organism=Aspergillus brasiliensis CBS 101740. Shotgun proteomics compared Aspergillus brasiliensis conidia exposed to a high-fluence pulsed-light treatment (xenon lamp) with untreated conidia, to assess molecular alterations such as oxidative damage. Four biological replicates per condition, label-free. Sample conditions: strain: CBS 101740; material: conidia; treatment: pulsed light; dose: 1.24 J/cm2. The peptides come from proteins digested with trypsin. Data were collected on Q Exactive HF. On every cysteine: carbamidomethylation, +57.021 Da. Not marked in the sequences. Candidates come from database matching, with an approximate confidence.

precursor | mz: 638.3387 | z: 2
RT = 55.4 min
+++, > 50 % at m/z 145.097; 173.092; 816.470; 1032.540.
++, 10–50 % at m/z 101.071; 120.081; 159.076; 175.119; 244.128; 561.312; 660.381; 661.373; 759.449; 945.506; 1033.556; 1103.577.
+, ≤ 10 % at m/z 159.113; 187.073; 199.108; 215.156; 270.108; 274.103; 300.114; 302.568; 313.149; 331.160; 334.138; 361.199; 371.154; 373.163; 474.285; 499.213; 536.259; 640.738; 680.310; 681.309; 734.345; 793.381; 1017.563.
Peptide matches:
- TAASEGVVSLWR	confident
Elemental formula: C56H90N16O18; Intensity explained: 78%; Bond coverage: 10 of 11; Organism: Aspergillus brasiliensis; Measured neutral mass: 1274.663 Da
Peak labels: 175.12 y1 +R, 361.20 y2 +W, 474.29 y3 +L, 561.31 y4 +S, 660.38 y5 +V, 759.45 y6 +V, 816.47 y7 +G, 945.51 y8 +E, 1032.54 y9 +S, 1103.58 y10 +A, 173.09 b2 +TA, 244.13 b3 +A, 331.16 b4 +S, 313.15 b4-H2O, 499.21 b6-H2O, 145.10 a2, 159.08 internal AS, 187.07 internal EG, 274.10 internal SEG